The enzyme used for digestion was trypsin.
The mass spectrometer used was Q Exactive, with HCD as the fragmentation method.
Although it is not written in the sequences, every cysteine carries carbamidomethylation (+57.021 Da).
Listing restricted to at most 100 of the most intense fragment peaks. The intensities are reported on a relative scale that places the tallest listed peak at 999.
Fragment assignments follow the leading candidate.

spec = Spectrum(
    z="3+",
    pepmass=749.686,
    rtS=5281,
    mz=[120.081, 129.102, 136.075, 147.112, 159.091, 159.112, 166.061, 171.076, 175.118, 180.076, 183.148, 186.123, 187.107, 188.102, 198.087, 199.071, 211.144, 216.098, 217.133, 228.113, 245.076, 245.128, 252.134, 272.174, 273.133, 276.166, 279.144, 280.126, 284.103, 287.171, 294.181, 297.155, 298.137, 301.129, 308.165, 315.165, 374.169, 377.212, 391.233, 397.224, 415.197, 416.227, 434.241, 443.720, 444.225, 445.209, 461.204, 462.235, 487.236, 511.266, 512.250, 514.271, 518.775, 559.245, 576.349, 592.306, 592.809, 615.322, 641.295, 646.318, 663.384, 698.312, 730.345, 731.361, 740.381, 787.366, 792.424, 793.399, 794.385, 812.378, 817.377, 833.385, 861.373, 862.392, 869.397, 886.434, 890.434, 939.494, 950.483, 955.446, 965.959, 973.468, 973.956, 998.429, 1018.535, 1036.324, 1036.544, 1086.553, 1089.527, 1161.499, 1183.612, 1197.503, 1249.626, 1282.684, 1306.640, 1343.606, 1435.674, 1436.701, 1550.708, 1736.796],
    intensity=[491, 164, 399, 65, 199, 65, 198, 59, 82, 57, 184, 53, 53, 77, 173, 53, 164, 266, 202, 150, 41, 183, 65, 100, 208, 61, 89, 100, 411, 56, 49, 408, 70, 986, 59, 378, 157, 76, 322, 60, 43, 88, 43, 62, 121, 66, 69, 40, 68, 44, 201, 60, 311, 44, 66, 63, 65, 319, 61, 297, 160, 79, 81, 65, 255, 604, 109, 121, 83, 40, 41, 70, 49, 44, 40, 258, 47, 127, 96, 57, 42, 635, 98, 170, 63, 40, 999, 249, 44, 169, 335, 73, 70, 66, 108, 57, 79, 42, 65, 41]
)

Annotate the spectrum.
136.075 Imm-Y | 159.091 Imm-W | 175.118 y1 | 273.133 a2 | 276.166 y2 | 301.129 b2 | 308.165 y5++ | 377.212 y3 | 397.224 int. PLW | 415.197 int. LWD | 443.720 y8++ | 487.236 y9++ | 511.266 b4 | 512.250 int. PLWD | 514.271 y4 | 615.322 y5 | 641.295 int. PLWDQ[Deamidated] | 698.312 int. PLWDQ[Deamidated]G | 730.345 y6 | 787.366 y7 | 812.378 b6 | 869.397 y8-NH3 | 886.434 y8 | 955.446 y9-H2O | 973.468 y9 | 973.956 y17++ | 998.429 b8 | 1086.553 y10 | 1161.499 b9 | 1249.626 y11 | 1306.640 y12 | 1343.606 b11-H2O | 1435.674 y13 | 1550.708 y14 | 1736.796 y15

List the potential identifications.
YHPLWDQ[Deamidated]GYLSVGDTHTTR 98%

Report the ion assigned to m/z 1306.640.
At m/z 1306.640: y12, corresponding to the last 12 residues (GYLSVGDTHTTR), charge 1+.

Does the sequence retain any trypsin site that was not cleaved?
None present.

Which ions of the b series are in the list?
b2, b4, b6, b8 and b9.

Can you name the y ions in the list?
y1, y2, y3, y4, y5, y6, y7, y8, y9, y10, y11, y12, y13, y14, y15 and y17.